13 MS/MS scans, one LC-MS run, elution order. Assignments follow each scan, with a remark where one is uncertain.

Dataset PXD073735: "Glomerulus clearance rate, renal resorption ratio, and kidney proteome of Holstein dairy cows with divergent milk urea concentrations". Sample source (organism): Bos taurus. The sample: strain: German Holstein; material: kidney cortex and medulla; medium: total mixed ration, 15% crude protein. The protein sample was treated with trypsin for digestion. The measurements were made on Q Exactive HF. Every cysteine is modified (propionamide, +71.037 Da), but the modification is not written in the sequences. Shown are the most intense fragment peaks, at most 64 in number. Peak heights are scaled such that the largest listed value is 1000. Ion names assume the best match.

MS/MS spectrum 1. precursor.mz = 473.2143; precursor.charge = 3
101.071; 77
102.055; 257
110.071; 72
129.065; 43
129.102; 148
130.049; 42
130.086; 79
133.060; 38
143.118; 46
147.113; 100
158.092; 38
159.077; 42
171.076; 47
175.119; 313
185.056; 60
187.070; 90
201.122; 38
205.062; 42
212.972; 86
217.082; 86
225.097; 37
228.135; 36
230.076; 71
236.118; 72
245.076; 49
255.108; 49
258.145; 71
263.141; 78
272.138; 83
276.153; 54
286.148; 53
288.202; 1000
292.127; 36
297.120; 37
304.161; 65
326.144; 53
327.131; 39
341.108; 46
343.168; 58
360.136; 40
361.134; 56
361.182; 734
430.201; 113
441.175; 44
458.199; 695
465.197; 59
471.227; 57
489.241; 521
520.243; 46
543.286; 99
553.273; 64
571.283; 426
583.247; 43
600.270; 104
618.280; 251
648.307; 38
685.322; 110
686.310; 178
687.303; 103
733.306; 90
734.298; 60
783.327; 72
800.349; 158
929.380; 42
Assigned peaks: 175.119 is y1 +R, 304.161 is y2 +E, 361.182 is y3 +G, 489.241 is y4 +Q, 618.280 is y5 +E, 733.306 is y6 +N[Deamidated], 272.138 is b2 +DR, 458.199 is b4 +GE, 571.283 is b5 +L, 286.148 is b5^2+, 685.322 is b6 +N, 343.168 is b6^2+, 800.349 is b7 +N[Deamidated], 929.380 is b8 +E, 465.197 is b8^2+, 158.092 is y1-NH3, 471.227 is y4-H2O, 236.118 is y4-H2O^2+, 600.270 is y5-H2O, 255.108 is b2-NH3, 441.175 is b4-NH3, 553.273 is b5-H2O, 783.327 is b7-NH3, 430.201 is a4, 543.286 is a5, 159.077 is int. GE-CO, 187.070 is int. GE, 217.082 is int. N[Deamidated]E-CO, 228.135 is int. LN, 230.076 is int. NN[Deamidated], 245.076 is int. N[Deamidated]E, 101.071 is Q immonium, 102.055 is E immonium
Proposed sequence: DRGELNN[Deamidated]EQGER
Confidence in the match: 0.90
Close rivals: DRGELN[Deamidated]NEQGER, 0.10
The peaks do not settle the modification site.

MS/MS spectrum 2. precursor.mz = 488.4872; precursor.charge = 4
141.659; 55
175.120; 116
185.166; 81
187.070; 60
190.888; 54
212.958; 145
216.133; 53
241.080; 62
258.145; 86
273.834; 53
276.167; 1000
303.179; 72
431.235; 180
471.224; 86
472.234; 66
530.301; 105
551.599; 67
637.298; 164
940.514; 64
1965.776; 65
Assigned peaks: 175.120 is y1 +R, 303.179 is y2 +Q, 431.235 is y3 +Q, 530.301 is y4 +V, 216.133 is b2 +SK, 637.298 is b11^2+, 471.224 is b8-NH3^2+, 472.234 is precursor-CH4SO^4+
Proposed sequence: SKEEQEKVEADM[Oxidation]VQQR via the M+1 peak
Confidence in the match: 0.90

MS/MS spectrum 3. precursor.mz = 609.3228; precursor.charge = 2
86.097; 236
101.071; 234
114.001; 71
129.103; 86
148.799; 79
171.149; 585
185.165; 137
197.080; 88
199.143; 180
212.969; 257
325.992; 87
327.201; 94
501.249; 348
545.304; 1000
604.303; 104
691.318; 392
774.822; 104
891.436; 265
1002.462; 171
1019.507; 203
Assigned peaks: 604.303 is y5, 691.318 is y6 +S, 891.436 is y8 +SI, 1019.507 is y9 +Q, 199.143 is b2 +VV, 327.201 is b3 +Q, 129.103 is y1-H2O, 1002.462 is y9-NH3, 501.249 is y9-H2O^2+, 171.149 is a2, 86.097 is L/I immonium, 101.071 is Q immonium
Proposed sequence: VVQSISAQ[Deamidated]QEK
Confidence in the match: 0.45
Close rivals: VVQSISAQQ[Deamidated]EK, 0.35
The peaks do not settle the modification site.

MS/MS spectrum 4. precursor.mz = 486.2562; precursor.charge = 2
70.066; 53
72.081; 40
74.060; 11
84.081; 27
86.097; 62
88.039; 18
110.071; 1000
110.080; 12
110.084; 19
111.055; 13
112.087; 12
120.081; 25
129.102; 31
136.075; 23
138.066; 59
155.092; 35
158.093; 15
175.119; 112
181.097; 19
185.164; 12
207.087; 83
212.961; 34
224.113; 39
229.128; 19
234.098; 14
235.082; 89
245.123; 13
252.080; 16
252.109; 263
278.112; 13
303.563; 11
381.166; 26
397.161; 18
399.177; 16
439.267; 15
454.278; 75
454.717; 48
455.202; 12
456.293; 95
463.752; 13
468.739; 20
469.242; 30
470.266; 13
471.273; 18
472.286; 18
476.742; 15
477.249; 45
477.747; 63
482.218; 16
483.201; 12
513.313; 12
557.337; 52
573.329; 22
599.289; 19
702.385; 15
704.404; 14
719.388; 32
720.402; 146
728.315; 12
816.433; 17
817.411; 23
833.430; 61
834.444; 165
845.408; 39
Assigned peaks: 175.119 is y1 +R, 472.286 is y4 +P[Oxidation]LA, 573.329 is y5 +T, 720.402 is y6 +F, 834.444 is y7 +N, 252.109 is b2 +HN, 399.177 is b3 +F, 158.093 is y1-NH3, 229.128 is y2-NH3, 454.278 is y4-H2O, 702.385 is y6-H2O, 816.433 is y7-H2O, 817.411 is y7-NH3, 234.098 is b2-H2O, 235.082 is b2-NH3, 381.166 is b3-H2O, 482.218 is b4-H2O, 483.201 is b4-NH3, 224.113 is a2, 477.249 is precursor-H2O^2+, 477.747 is precursor-NH3^2+, 70.066 is P immonium, 74.060 is T immonium, 86.097 is L/I immonium, 110.071 is H immonium, 112.087 is R-NH3 immonium, 120.081 is F immonium
Proposed sequence: HNFTP[Oxidation]LAR
Confidence in the match: 0.70

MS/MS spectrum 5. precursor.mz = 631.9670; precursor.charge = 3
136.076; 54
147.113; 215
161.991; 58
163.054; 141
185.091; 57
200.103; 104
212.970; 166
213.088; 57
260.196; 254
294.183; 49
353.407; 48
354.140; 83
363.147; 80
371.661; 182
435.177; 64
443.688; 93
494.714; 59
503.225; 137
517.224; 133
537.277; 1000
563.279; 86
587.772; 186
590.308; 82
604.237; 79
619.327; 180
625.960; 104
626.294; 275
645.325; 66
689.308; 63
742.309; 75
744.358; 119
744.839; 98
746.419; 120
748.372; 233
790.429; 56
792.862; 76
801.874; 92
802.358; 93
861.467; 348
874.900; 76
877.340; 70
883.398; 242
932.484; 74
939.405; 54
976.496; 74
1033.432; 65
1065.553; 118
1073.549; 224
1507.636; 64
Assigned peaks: 147.113 is y1 +K, 260.196 is y2 +L, 619.327 is y5 +TEE, 748.372 is y6 +E, 861.467 is y7 +I, 1065.553 is y9 +GF, 645.325 is y11^2+ +HS, 744.358 is y13^2+ +T[Dehydrated]D, 801.874 is y14^2+ +D, 883.398 is y15^2+ +Y, 742.309 is b6, 371.661 is b6^2+, 443.688 is b8^2+ +SG, 1033.432 is b9 +F, 517.224 is b9^2+, 792.862 is y14-H2O^2+, 874.900 is y15-NH3^2+, 363.147 is b6-NH3^2+, 435.177 is b8-NH3^2+, 625.960 is precursor-H2O^3+, 626.294 is precursor-NH3^3+, 136.076 is Y immonium
Proposed sequence: KYDT[Dehydrated]DHSGFIETEELK
Confidence in the match: 0.45
Close rivals: KYDTD[Dehydrated]HSGFIETEELK, 0.40
The peaks do not settle the modification site.

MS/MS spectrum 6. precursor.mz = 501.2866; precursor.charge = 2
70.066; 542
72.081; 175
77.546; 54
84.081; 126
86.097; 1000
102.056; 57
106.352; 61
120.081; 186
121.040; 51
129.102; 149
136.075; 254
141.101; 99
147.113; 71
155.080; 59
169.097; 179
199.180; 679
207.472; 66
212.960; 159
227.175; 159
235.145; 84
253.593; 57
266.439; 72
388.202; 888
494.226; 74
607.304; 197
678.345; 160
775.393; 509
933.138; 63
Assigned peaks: 147.113 is y1 +K, 494.226 is y3 +W[Dioxidation]E, 607.304 is y4 +L, 678.345 is y5 +A, 775.393 is y6 +P, 388.202 is y6^2+, 227.175 is b2 +LI, 129.102 is y1-H2O, 199.180 is a2, 141.101 is int. PA-CO, 169.097 is int. PA, 70.066 is P immonium, 84.081 is K-NH3 immonium, 86.097 is L/I immonium, 102.056 is E immonium
Proposed sequence: LIPALW[Dioxidation]EK
Confidence in the match: 0.90

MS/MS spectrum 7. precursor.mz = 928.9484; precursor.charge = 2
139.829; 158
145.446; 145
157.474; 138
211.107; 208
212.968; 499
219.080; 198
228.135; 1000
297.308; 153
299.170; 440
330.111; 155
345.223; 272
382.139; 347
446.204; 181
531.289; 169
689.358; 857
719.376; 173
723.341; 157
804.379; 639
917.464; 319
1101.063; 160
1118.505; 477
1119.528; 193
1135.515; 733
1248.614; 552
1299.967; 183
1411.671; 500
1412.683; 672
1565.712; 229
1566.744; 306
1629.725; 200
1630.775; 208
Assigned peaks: 345.223 is y3 +GLR, 531.289 is y5 +GE, 689.358 is y7 +GT, 804.379 is y8 +D, 917.464 is y9 +I, 1248.614 is y11 +IW[Dioxidation], 1411.671 is y12 +Y, 1629.725 is y14 +AM[Oxidation], 228.135 is b2 +VQ, 299.170 is b3 +A, 446.204 is b4 +M[Oxidation], 1118.505 is y10-NH3, 211.107 is b2-NH3, 219.080 is int. AM[Oxidation], 382.139 is int. AM[Oxidation]Y, 1412.683 is y12 isotope
Proposed sequence: VQAM[Oxidation]YIW[Dioxidation]IDGTGEGLR
Confidence in the match: 0.90

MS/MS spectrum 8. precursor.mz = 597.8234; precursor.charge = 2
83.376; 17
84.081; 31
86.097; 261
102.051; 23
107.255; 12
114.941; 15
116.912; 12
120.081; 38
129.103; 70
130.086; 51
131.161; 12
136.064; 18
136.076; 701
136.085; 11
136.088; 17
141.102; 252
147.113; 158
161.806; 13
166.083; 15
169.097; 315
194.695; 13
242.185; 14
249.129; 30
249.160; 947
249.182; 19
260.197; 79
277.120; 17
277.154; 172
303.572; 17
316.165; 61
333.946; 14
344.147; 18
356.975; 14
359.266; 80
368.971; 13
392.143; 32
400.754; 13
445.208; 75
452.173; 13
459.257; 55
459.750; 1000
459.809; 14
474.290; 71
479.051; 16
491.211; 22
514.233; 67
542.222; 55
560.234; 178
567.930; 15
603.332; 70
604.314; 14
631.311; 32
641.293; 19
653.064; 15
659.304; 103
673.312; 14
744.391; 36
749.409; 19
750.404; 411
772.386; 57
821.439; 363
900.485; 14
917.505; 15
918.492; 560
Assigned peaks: 147.113 is y1 +K, 260.197 is y2 +L, 359.266 is y3 +V, 474.290 is y4 +N[Deamidated], 603.332 is y5 +E, 750.404 is y6 +F, 821.439 is y7 +A, 918.492 is y8 +P, 459.750 is y8^2+, 277.154 is b2 +YL, 129.103 is y1-H2O, 130.086 is y1-NH3, 242.185 is y2-H2O, 900.485 is y8-H2O, 249.160 is a2, 141.102 is int. PA-CO, 169.097 is int. PA, 277.120 is int. FE, 316.165 is int. PAF, 344.147 is int. EN[Deamidated]V, 392.143 is int. FEN[Deamidated], 445.208 is int. PAFE, 491.211 is int. FEN[Deamidated]V, 560.234 is int. PAFEN[Deamidated], 659.304 is int. PAFEN[Deamidated]V, 84.081 is K-NH3 immonium, 86.097 is L/I immonium, 120.081 is F immonium, 136.076 is Y immonium
Proposed sequence: YLPAFEN[Deamidated]VLK
Confidence in the match: 0.99

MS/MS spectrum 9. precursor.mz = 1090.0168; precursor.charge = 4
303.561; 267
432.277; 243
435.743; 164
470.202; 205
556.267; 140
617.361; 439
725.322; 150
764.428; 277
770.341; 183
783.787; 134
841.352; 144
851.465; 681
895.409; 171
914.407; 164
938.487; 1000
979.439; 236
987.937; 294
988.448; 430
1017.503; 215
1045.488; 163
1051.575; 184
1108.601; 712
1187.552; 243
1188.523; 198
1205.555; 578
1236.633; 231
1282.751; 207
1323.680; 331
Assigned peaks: 432.277 is y4, 617.361 is y6 +GQ, 764.428 is y7 +F, 851.465 is y8 +S, 938.487 is y9 +S, 1051.575 is y10 +L, 1108.601 is y11 +G, 1323.680 is y13 +SQ, 1205.555 is b10, 987.937 is b16^2+, 1187.552 is b10-H2O, 1188.523 is b10-NH3, 979.439 is b16-NH3^2+, 470.202 is int. PWAD
Proposed sequence: YLTLTHSCNTPWADNWLVDTGEDEAQSQGLSSFGQSVVK via the M+2 peak
Confidence in the match: 0.85

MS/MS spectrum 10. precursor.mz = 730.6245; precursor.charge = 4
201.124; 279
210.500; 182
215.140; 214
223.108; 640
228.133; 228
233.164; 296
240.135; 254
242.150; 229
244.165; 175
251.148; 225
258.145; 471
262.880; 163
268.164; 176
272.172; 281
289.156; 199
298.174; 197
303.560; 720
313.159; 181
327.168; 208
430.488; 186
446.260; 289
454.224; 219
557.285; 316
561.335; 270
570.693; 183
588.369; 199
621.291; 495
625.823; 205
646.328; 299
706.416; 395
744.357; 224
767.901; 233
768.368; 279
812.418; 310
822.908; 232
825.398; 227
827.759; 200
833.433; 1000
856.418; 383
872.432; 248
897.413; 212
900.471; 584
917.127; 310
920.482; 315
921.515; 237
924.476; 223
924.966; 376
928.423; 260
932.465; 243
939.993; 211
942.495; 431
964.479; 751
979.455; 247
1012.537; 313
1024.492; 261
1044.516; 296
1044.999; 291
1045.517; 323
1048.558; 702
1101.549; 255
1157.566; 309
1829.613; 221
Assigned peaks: 621.291 is y5, 768.368 is y6 +F, 964.479 is y8 +PV, 1101.549 is y9 +H, 825.398 is y14^2+, 932.465 is y16^2+ +IT, 1044.516 is y18^2+ +SH, 833.433 is y22^3+, 258.145 is b3 +AVS, 240.135 is b3-H2O, 900.471 is b9-H2O, 298.174 is int. PSL
Proposed sequence: AVSYPSLLSHITSSFLNHPVFPM[Oxidation]TEK via the M+1 peak
Confidence in the match: 0.90

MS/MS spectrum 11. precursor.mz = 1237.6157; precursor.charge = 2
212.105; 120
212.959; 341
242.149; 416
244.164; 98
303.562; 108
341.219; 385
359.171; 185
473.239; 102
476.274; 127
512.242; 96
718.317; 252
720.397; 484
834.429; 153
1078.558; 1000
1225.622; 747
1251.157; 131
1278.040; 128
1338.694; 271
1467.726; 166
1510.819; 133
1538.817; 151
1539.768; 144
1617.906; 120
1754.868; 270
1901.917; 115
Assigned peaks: 476.274 is y4, 720.397 is y6 +PF, 834.429 is y7 +N, 1078.558 is y9 +PF, 1225.622 is y10 +F, 1338.694 is y11 +I, 1467.726 is y12 +E, 1538.817 is y13 +A, 1901.917 is y16 +FSE, 242.149 is b2 +IQ, 341.219 is b3 +V, 1754.868 is b15, 212.105 is int. NP, 359.171 is int. PFN, 473.239 is int. PFDL, 718.317 is int. PFNPFD
Proposed sequence: IQVMTFSEAEIFPFNPFDLTK
Confidence in the match: 0.99

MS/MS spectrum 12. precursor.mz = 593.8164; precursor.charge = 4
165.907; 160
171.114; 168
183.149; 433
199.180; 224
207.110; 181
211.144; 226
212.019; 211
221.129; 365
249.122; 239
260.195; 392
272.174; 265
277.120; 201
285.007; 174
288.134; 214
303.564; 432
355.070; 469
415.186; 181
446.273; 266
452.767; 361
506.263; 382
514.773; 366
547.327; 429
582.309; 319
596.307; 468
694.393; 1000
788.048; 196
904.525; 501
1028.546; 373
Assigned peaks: 260.195 is y2 +LK, 446.273 is y3 +W, 547.327 is y4 +T, 694.393 is y5 +F, 904.525 is y7 +PL, 452.767 is y7^2+, 1028.546 is b9, 514.773 is b9^2+, 596.307 is b10^2+ +Y, 582.309 is y9-NH3^2+, 506.263 is b9-NH3^2+, 183.149 is int. PL-CO, 211.144 is int. PL, 221.129 is int. FT-CO, 249.122 is int. FT, 288.134 is int. TW
Proposed sequence: TM[Oxidation]DVKPLLNYFEPLFTWLK via the M+1 peak
Confidence in the match: 0.85

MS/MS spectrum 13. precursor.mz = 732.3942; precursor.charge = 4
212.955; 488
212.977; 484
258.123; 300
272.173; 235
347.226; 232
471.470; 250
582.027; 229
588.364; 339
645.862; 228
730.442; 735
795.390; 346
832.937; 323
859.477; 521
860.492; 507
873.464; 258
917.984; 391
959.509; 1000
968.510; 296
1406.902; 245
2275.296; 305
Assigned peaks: 347.226 is y3 +LSK, 588.364 is y5 +LQ, 730.442 is y7 +AA, 859.477 is y8 +E, 832.937 is b15^2+, 917.984 is b17^2+ +VA, 968.510 is b18^2+ +T, 873.464 is b16-H2O^2+, 959.509 is b18-H2O^2+
Proposed sequence: EM[Oxidation]NRLGVIIDLAHVSVATMEAALQLSK via the M+1 peak
Confidence in the match: 0.85